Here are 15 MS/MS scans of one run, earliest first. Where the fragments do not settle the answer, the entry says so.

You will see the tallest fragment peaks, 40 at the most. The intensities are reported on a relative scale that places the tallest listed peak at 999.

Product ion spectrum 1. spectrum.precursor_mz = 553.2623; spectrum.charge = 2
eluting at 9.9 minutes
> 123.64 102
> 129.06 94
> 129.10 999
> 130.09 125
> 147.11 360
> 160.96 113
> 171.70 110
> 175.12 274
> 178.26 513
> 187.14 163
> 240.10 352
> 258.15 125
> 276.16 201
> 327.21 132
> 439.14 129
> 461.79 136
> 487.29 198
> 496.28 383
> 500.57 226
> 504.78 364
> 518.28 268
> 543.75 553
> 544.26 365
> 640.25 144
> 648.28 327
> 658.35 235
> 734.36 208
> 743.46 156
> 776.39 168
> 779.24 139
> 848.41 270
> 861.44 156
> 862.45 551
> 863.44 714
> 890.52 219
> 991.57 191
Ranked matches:
* QQNSELEEK with an M+1 precursor, 99%
Elemental formula: C44H73N13O20
Monoisotopic mass: 1103.5095 Da
Matched peaks:
147.11 y1
276.16 y2
518.28 y4
734.36 y6
848.41 y7
129.10 y1-H2O
130.09 y1-NH3
258.15 y2-H2O
240.10 b2-NH3
543.75 parent-H2O 2+

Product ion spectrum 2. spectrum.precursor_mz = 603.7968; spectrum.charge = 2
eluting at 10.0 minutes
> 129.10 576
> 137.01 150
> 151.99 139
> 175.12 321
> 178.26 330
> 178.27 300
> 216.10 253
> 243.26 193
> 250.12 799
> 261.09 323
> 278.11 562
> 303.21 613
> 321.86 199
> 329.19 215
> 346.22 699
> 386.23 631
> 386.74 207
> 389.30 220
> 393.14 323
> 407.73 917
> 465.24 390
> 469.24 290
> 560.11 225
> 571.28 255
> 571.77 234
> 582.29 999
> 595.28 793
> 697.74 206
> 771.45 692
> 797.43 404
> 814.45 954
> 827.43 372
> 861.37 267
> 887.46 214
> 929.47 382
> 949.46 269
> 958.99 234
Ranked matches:
* NYDPQKDK[+43.0058]R, 80%
* NYDPQK[+43.0058]DKR, 10%
Matched peaks (first sequence):
175.12 y1
346.22 y2
814.45 y6
407.73 y6 2+
929.47 y7
465.24 y7 2+
278.11 b2
393.14 b3
861.37 b7
329.19 y2-NH3
797.43 y6-NH3
261.09 b2-NH3
250.12 a2
595.28 parent-NH3 2+
469.24 int. DPQK

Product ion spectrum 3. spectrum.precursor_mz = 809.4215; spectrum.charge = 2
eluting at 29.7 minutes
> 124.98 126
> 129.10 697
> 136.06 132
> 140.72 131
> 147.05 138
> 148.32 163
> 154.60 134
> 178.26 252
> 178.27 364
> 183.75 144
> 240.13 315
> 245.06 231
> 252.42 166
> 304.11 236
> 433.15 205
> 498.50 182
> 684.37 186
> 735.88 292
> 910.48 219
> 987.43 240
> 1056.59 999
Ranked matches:
* TSDEKPVDDIEKIK with an M+1 precursor, 90%
Elemental formula: C69H117N17O27
Monoisotopic mass: 1615.8305 Da
Matched peaks:
1056.59 y9
304.11 b3
433.15 b4
987.43 b9
735.88 b13 2+
129.10 y1-H2O

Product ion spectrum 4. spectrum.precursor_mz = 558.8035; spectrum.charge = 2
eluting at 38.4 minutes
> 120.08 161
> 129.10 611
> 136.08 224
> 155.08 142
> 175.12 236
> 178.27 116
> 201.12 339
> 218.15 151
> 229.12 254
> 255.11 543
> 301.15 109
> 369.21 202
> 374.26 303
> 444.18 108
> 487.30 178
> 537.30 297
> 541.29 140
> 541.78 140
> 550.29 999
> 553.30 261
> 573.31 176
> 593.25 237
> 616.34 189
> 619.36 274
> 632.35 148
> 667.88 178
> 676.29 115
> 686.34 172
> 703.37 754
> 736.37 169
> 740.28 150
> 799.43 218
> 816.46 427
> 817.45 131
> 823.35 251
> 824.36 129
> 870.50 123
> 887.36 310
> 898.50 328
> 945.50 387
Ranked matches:
* [+43.0058]-KELSEIAQR, 50%
* K[+43.0058]ELSEIAQR, 35%
Matched peaks (first sequence):
175.12 y1
487.30 y4
616.34 y5
703.37 y6
816.46 y7
945.50 y8
301.15 b2
686.34 y6-NH3
799.43 y7-NH3
550.29 parent-NH3 2+

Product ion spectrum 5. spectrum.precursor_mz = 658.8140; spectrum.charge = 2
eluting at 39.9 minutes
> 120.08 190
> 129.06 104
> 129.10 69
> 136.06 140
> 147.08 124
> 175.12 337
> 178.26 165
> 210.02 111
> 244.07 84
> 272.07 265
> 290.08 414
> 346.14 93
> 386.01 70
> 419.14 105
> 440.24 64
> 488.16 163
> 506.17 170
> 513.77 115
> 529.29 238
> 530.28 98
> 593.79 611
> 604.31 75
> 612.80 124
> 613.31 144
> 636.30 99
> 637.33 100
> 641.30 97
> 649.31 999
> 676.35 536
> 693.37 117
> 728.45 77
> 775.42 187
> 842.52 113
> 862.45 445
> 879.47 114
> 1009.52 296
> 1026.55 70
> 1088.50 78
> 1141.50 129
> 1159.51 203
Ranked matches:
* EC[+57.0215]FSVFTNRR with an M+1 precursor, 99%
Elemental formula: C56H86N18O17S
Monoisotopic mass: 1314.6139 Da
Matched peaks:
175.12 y1
693.37 y5
879.47 y7
440.24 y7 2+
1026.55 y8
513.77 y8 2+
593.79 y9 2+
290.08 b2
1141.50 b9
529.29 y4-NH3
676.35 y5-NH3
775.42 y6-NH3
862.45 y7-NH3
1009.52 y8-NH3
272.07 b2-H2O
419.14 b3-H2O
506.17 b4-H2O
649.31 parent-H2O 2+
120.08 imm. F

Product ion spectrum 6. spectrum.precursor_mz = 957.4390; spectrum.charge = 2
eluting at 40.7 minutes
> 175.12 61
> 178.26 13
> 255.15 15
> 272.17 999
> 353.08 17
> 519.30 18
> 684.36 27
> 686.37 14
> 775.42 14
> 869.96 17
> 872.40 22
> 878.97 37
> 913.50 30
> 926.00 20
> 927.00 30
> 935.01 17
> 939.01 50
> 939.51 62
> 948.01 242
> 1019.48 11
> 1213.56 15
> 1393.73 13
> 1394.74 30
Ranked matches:
* AVSQDQAGHEDWEVVSR with an M+1 precursor, 75%
* something unlisted, 25%
Matched peaks:
175.12 y1
775.42 y6
1019.48 y8
1213.56 y10

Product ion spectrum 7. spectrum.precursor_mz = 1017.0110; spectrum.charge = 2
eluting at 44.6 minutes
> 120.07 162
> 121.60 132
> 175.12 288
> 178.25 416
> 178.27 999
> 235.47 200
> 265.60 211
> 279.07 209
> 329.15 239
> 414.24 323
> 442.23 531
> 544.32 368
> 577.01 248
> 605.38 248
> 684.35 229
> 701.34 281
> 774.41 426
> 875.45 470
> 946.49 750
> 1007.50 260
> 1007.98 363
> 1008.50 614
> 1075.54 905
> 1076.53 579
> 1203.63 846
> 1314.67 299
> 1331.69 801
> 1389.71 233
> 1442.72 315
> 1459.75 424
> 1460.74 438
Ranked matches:
* GAAELMQQKEATTEQQLR with an M+1 precursor, 99%
Elemental formula: C83H142N26O31S
Monoisotopic mass: 2031.0055 Da
Matched peaks:
175.12 y1
544.32 y4
774.41 y6
875.45 y7
946.49 y8
1075.54 y9
1203.63 y10
1331.69 y11
1459.75 y12
329.15 b4
442.23 b5
701.34 b7
1314.67 y11-NH3
1442.72 y12-NH3
414.24 a5
1007.50 parent-H2O 2+
1460.74 y12 M+1

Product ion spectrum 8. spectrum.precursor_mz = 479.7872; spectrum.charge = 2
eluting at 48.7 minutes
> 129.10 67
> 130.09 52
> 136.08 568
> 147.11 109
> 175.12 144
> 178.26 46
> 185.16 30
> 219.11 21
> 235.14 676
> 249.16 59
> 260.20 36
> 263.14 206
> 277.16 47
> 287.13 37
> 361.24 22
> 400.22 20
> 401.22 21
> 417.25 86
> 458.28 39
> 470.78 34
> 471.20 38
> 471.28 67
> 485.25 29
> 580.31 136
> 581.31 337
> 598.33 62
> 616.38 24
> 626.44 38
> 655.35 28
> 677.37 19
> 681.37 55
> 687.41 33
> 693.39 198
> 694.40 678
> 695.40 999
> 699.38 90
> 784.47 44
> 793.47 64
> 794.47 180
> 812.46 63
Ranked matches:
* GAERAITLK, 50%
* [+43.0058]-GRDLLTLK, 10%
* something unlisted, 40%
Matched peaks (first sequence):
147.11 y1
260.20 y2
361.24 y3
485.25 b5
598.33 b6
699.38 b7
812.46 b8
129.10 y1-H2O
130.09 y1-NH3
681.37 b7-H2O
784.47 a8
470.78 parent-H2O 2+
471.28 parent-NH3 2+

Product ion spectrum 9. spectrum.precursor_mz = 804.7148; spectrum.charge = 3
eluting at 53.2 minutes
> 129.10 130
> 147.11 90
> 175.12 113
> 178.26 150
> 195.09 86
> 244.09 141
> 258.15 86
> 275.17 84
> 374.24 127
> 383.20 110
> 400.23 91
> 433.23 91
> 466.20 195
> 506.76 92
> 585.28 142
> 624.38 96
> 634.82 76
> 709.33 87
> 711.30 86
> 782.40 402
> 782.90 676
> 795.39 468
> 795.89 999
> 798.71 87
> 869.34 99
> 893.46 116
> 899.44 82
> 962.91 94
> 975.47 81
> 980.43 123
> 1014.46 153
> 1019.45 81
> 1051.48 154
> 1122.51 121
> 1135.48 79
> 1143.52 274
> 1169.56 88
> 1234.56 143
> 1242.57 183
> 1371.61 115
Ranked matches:
* HGDGVKDIAFEVEDC[+57.0215]DHIVQK with an M+1 precursor, 99%
Elemental formula: C103H159N29O36S
Monoisotopic mass: 2410.1223 Da
Matched peaks:
147.11 y1
275.17 y2
374.24 y3
624.38 y5
899.44 y7
1014.46 y8
1143.52 y9
1242.57 y10
1371.61 y11
195.09 b2
466.20 b5
709.33 b7
893.46 b9
1169.56 b11
585.28 b11 2+
634.82 b12 2+
962.91 b17 2+
1019.45 b18 2+
129.10 y1-H2O
258.15 y2-NH3
798.71 parent-NH3 3+

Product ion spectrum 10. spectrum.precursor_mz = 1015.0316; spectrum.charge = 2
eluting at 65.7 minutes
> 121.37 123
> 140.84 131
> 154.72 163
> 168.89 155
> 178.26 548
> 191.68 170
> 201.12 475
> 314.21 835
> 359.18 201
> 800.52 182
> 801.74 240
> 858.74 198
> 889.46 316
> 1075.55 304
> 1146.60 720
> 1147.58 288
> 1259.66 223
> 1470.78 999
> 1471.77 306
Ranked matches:
* TVLMNPNIASVQTN[+0.9840]EVGLK, 70%
* TVLMNPNIASVQ[+0.9840]TNEVGLK, 15%
Matched peaks (first sequence):
889.46 y8
1075.55 y10
1146.60 y11
1470.78 y14
201.12 b2
314.21 b3
359.18 int. LMN

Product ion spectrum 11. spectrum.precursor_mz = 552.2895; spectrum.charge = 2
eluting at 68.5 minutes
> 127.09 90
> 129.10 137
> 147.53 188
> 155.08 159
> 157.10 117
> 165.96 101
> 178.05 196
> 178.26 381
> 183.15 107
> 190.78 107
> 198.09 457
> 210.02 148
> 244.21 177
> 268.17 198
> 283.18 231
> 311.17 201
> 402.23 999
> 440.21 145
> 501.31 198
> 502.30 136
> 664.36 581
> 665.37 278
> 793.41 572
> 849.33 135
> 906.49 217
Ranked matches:
* [+43.0058]-GPLEYVPSAK, 85%
* something unlisted, 15%
Elemental formula: C50H78N12O16
Monoisotopic mass: 1102.5659 Da
Precursor mass error: -1.3 ppm
Matched peaks:
402.23 y4
501.31 y5
664.36 y6
793.41 y7
906.49 y8
198.09 b2
311.17 b3
440.21 b4
129.10 y1-H2O
283.18 a3

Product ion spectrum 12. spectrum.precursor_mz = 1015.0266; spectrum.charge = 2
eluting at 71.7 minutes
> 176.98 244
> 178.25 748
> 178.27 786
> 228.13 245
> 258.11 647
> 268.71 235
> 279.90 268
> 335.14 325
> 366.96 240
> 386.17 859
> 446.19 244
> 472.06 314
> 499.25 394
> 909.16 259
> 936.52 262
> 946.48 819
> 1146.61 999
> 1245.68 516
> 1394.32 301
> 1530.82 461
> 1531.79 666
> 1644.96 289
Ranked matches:
* [+43.0058]-DVQIGDIVTVGEC[+57.0215]RPLSK, 40%
* something unlisted, 60%
Matched peaks:
946.48 y8
1146.61 y10
1245.68 y11
1530.82 y14
258.11 b2
386.17 b3
499.25 b4
228.13 int. VQ
446.19 int. EC[+57.0215]R

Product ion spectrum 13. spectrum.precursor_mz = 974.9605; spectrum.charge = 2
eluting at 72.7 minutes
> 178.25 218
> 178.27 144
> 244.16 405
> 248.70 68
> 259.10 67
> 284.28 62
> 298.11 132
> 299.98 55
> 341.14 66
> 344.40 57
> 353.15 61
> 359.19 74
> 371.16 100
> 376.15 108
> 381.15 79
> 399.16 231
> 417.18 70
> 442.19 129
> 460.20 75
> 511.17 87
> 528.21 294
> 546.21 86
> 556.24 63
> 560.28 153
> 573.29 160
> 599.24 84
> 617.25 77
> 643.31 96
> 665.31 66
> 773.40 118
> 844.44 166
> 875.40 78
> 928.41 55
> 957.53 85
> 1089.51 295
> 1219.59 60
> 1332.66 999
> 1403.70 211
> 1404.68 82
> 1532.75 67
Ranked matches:
* [+43.0058]-NTGTEAPDYLATVDVDPK, 85%
* something unlisted, 15%
Elemental formula: C83H129N21O33
Monoisotopic mass: 1947.9062 Da
Precursor mass error: +0.1 ppm
Matched peaks:
244.16 y2
359.19 y3
573.29 y5
773.40 y7
844.44 y8
957.53 y9
1332.66 y12
1403.70 y13
1532.75 y14
259.10 b2
417.18 b4
546.21 b5
617.25 b6
298.11 b3-H2O
399.16 b4-H2O
528.21 b5-H2O
599.24 b6-H2O
376.15 int. PDY

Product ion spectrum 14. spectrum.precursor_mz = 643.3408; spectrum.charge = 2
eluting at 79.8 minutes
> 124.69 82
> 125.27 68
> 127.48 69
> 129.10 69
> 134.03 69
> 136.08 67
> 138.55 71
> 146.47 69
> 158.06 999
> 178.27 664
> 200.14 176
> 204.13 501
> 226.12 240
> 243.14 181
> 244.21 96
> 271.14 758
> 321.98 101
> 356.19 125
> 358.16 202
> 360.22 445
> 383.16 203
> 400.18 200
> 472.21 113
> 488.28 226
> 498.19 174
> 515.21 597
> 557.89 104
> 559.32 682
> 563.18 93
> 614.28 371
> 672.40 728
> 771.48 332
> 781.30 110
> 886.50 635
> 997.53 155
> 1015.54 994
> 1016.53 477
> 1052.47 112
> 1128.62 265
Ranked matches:
* [+43.0058]-NIEDVIAQGVGK, 85%
* something unlisted, 15%
Elemental formula: C54H92N16O20
Monoisotopic mass: 1284.6674 Da
Precursor mass error: -0.3 ppm
Matched peaks:
204.13 y2
360.22 y4
488.28 y5
559.32 y6
672.40 y7
771.48 y8
886.50 y9
1015.54 y10
1128.62 y11
158.06 b1
271.14 b2
400.18 b3
515.21 b4
614.28 b5
129.10 y1-H2O
997.53 y10-H2O
383.16 b3-NH3
498.19 b4-NH3
243.14 a2
356.19 int. AQGV
358.16 int. IED

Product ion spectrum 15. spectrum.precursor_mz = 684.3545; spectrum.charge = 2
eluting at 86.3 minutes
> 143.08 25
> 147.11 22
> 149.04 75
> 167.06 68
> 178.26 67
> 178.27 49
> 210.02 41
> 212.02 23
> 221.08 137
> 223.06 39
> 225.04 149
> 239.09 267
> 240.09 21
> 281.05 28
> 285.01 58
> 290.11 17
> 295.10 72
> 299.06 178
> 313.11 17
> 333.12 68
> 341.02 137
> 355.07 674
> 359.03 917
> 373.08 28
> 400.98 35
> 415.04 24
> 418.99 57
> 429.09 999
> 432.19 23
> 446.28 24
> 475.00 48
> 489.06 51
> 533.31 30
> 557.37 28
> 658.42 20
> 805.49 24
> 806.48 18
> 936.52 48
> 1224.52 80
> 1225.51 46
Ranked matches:
* [+43.0058]-TMGVMFTPLTVK, 40%
* something unlisted, 60%
Matched peaks:
147.11 y1
557.37 y5
658.42 y6
805.49 y7
936.52 y8
333.12 b3
432.19 b4

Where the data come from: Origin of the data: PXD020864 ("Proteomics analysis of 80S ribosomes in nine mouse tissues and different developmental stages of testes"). The sample was sourced from Mus musculus. The study profiles the protein composition of 80S monosomes purified from nine adult mouse tissues to look for tissue-specific ribosome heterogeneity. It also profiles testes at 1, 2, 3 and 4 weeks after birth to follow ribosome composition during testis development. Sample details: material: liver; time: adult; extract: 80S ribosome (monosome) proteins. Proteins were proteolysed with trypsin. Recorded with HCD fragmentation (instrument: Orbitrap Fusion Lumos).